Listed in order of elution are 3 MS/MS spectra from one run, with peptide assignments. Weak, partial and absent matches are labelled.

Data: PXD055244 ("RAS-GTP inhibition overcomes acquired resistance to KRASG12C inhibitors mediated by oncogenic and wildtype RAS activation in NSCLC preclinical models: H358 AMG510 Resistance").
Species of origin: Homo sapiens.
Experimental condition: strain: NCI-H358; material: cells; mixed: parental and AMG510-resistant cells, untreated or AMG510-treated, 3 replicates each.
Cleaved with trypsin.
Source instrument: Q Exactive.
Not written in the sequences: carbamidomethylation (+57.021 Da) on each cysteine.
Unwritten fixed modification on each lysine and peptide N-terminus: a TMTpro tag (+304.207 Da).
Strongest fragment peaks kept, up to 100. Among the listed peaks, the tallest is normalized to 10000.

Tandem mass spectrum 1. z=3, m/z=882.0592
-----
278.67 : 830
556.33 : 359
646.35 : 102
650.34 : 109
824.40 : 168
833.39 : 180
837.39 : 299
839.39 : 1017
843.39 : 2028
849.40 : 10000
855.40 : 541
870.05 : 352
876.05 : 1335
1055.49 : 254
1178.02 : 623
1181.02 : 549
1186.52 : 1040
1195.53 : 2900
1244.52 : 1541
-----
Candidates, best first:
* SSGNSSSSGSGSGSTSAGSSS[Phospho]PGARR picked at isotope +1, 0.25
* SSGNSSSSGSGSGSTSAGS[Phospho]SSPGARR picked at isotope +1, 0.05
* SSGNSSSSGSGSGSTS[Phospho]AGSSSPGARR picked at isotope +1, 0.05
Ions assigned (top candidate): y5 556.33, y5++ 278.67, b4 650.34, b6 824.40, b9 1055.49, prec-NH3+++ 876.05

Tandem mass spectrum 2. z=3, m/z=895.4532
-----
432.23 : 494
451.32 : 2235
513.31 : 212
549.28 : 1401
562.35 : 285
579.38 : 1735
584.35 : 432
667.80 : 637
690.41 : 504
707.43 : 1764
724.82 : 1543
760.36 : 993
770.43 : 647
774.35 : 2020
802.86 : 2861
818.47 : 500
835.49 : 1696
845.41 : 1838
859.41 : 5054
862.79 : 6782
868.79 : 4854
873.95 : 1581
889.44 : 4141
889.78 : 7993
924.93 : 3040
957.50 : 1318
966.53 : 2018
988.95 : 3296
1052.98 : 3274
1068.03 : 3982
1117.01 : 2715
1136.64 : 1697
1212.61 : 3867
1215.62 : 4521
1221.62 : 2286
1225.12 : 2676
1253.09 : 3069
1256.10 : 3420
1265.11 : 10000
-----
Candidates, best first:
* EDSARVY[Phospho]ENVGLMQQQK picked at isotope +1, 0.99
Modified residues: phosphorylation on Y7
Monoisotopic mass: 2682.3334 Da
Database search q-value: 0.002
Protein: Tyrosine-protein phosphatase non-receptor type 11 (PTPN11, Q06124)
Ions assigned: y1 451.32, y2 579.38, y3 707.43, y4 835.49, y5 966.53, y7 1136.64, y15++ 1068.03, b2 549.28, b5++ 432.23, b8++ 667.80, b9++ 724.82, b10++ 774.35, b11++ 802.86, b12++ 859.41, b13++ 924.93, b14++ 988.95, b15++ 1052.98, b16++ 1117.01, y2-NH3 562.35, y3-NH3 690.41, y4-NH3 818.47, prec-NH3+++ 889.44, prec-NH3+++ isotope 889.78

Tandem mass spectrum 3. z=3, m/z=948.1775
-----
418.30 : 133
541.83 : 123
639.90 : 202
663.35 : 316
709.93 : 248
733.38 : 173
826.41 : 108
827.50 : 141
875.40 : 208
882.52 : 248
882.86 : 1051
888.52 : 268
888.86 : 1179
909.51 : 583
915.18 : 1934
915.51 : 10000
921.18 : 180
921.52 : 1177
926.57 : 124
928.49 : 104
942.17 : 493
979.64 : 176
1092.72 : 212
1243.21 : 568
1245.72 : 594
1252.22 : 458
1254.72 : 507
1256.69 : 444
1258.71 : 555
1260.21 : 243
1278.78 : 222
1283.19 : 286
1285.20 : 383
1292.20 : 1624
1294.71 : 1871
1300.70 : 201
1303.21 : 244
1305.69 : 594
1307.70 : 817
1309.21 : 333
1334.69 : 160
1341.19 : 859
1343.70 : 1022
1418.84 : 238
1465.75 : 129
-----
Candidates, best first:
* IEKIGEGT[Phospho]Y[Phospho]GVVYKGR picked at isotope +1, 0.99
Modified residues: phosphorylation on T8 and phosphorylation on Y9
Monoisotopic mass: 2840.5060 Da
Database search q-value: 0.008
Protein: Cyclin-dependent kinase 1 (CDK1, P06493)
Ions assigned: y4 827.50, y5 926.57, y7++ 541.83, y8++ 663.35, y12++ 875.40, b1 418.30, b3 979.64, b4 1092.72, b6 1278.78, b6++ 639.90, b14++ 1305.69, y10-H3PO4 1465.75, y10-H3PO4++ 733.38, y12-H3PO4++ 826.41, b8-H3PO4 1418.84, b8-H3PO4++ 709.93, b14-H3PO4++ 1256.69, prec-H3PO4+++ 915.18, prec-NH3+++ 942.17, prec-H3PO4+++ isotope 915.51